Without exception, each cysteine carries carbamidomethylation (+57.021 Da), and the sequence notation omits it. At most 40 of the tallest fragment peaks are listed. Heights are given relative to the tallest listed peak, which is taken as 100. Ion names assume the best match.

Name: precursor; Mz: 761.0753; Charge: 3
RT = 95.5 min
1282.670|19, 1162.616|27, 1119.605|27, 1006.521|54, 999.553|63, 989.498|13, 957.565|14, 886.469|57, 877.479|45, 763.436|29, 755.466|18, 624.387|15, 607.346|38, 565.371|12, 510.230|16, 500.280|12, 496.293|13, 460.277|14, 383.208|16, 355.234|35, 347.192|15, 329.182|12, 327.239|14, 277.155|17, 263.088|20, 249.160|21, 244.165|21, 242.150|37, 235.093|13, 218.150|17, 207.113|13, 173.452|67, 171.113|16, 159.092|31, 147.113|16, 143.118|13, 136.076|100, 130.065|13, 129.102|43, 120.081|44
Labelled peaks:
- 147.113: y1
- 218.150: y2
- 347.192: y3
- 460.277: y4
- 607.346: y5
- 763.436: y7
- 877.479: y8
- 1006.521: y9
- 1119.605: y10
- 1282.670: y11
- 263.088: b2
- 886.469: b7
- 999.553: b8
- 500.280: b8(2+)
- 1162.616: b9
- 129.102: y1-18
- 329.182: y3-18
- 989.498: y9-17
- 235.093: a2
- 249.160: int(IY-28)
- 277.155: int(IY)
- 383.208: int(PVW)
- 496.293: int(PVWI)
- 120.081: imm(F)
- 136.076: imm(Y)
- 159.092: imm(W)
Proposed peptide: MMLKPVWIYLENGVFLEAK
Chance of being right: 0.99
Mods: none
Elemental formula: C109H169N23O26S2
Calculated mass: 2280.2051 Da
Precursor error: -0.4 ppm
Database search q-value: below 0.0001
Precursor neutral mass: 2280.204 Da
Order taken from the database: L3-W7, G13-V14

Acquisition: The study's record names Sulfurospirillum multivorans and Sulfurospirillum cavolei NBRC 109482. The sample: material: cells; extract: crude extract, short SDS gel cleanup. Enzyme used for proteolysis: trypsin. Fragmentation: HCD; instrument: Orbitrap Fusion.